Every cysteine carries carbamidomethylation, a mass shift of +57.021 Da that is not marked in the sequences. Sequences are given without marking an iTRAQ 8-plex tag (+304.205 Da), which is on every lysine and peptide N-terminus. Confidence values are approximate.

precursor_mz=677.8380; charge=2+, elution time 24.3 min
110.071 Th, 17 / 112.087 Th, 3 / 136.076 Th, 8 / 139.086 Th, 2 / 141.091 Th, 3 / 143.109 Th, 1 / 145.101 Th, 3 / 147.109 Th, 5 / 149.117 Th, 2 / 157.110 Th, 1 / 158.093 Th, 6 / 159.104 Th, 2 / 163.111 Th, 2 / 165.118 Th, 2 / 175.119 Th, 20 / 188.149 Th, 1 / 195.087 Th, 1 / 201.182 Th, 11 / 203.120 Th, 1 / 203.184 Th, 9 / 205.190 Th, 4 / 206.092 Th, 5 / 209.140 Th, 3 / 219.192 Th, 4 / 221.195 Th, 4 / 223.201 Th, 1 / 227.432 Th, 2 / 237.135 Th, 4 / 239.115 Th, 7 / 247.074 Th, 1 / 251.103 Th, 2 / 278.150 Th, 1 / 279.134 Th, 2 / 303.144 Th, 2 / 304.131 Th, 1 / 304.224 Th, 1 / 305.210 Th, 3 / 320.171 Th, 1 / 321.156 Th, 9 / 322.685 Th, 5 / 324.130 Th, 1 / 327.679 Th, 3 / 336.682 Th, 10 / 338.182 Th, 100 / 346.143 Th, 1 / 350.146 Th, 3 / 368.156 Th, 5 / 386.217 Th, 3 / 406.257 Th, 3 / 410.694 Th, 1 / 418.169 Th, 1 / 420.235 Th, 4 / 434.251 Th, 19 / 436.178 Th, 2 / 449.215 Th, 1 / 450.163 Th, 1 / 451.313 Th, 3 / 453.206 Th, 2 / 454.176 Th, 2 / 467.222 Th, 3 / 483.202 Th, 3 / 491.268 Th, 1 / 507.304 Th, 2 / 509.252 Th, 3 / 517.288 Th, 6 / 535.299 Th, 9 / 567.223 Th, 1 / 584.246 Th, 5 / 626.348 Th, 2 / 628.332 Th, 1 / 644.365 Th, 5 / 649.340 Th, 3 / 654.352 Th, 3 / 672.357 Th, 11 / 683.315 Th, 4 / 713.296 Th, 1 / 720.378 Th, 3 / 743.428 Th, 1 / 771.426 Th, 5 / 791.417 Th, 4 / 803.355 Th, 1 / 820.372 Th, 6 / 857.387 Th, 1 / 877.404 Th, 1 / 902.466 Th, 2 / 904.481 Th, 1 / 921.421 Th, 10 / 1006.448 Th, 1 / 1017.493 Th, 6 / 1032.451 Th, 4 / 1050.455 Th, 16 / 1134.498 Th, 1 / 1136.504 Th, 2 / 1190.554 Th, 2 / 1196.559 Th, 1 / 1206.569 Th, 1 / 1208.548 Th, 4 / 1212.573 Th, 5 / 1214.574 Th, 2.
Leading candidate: ETHVMDYR, probability 99%
Elemental formula: C51[13C]7H91N16[15N]O18S; Calculated mass: 1353.6654 Da; Precursor error: -2.9 ppm; Explained intensity: 62%; Bonds covered: 7 of 7; From protein: Proteasome activator complex subunit 2 (PSME2, A0A8C2QVV6); Organism: Capra hircus
What each peak is: y1 = 175.119, y2 = 338.182, y3 = 453.206, y4 = 584.246, y5 = 683.315, y6 = 820.372, y6++ = 410.694, y7 = 921.421, b1 = 434.251, b2 = 535.299, b3 = 672.357, b4 = 771.426, b4++ = 386.217, b5 = 902.466, b6 = 1017.493, b6++ = 509.252, y1-NH3 = 158.093, y2-H2O = 320.171, y2-NH3 = 321.156, y3-NH3 = 436.178, y4-NH3 = 567.223, b2-H2O = 517.288, b3-H2O = 654.352, a1 = 406.257, a2 = 507.304, a3 = 644.365, a4 = 743.428, internal HV-CO = 209.140, internal HV = 237.135, internal TH = 239.115, internal MD = 247.074, internal VMD = 346.143, internal HVMD = 483.202, imm(H) = 110.071, imm(R-NH3) = 112.087, imm(Y) = 136.076, intact tag = 305.210

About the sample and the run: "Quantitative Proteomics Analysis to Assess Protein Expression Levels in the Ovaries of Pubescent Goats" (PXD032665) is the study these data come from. Organism of origin: Capra hircus. Recorded for this sample: strain: Anhui white goat; material: ovary; itraq mix: prepubertal and pubertal ovaries. Proteolytic enzyme: trypsin. The data come from Q Exactive HF.